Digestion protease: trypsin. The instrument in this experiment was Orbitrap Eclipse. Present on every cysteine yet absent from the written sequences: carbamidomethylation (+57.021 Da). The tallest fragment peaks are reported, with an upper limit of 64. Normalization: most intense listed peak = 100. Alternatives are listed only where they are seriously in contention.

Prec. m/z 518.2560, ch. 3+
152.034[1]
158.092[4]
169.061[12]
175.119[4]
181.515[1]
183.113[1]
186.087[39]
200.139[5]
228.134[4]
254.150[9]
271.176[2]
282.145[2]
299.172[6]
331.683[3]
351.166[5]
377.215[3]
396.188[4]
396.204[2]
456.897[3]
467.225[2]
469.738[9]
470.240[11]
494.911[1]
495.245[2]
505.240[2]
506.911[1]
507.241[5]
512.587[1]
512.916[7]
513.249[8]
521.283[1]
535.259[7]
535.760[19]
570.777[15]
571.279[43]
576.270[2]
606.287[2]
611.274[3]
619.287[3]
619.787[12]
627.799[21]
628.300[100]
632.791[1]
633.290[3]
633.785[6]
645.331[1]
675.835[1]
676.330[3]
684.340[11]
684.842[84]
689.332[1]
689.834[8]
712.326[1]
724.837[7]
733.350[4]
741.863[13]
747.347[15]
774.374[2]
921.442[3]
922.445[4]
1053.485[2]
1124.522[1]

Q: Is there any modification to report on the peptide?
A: No, there is none to report.

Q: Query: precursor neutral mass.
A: Taking the proton mass 1.00728 off the m/z and then multiplying by 3 gives 1551.746 Da.

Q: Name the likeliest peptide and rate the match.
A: ANINAMFERETTR
Match probability: 99%

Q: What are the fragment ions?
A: a2 at 158.092, b2-17 at 169.061, y1 at 175.119, b2 at 186.087, a3 at 271.176, b3-17 at 282.145, b3 at 299.172, y5(2+) at 331.683, y3 at 377.215, b4-17 at 396.188, y6(2+) at 396.204, b5-17 at 467.225, y7(2+) at 469.738, y8(2+) at 535.259, y9(2+) at 570.777, y10-17(2+) at 619.287, y10(2+) at 627.799, y5-17 at 645.331, y11(2+) at 684.340, y6-17 at 774.374, y7-17 at 921.442

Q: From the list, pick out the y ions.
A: y1, y3, y5, y6, y7, y8, y9, y10 and y11.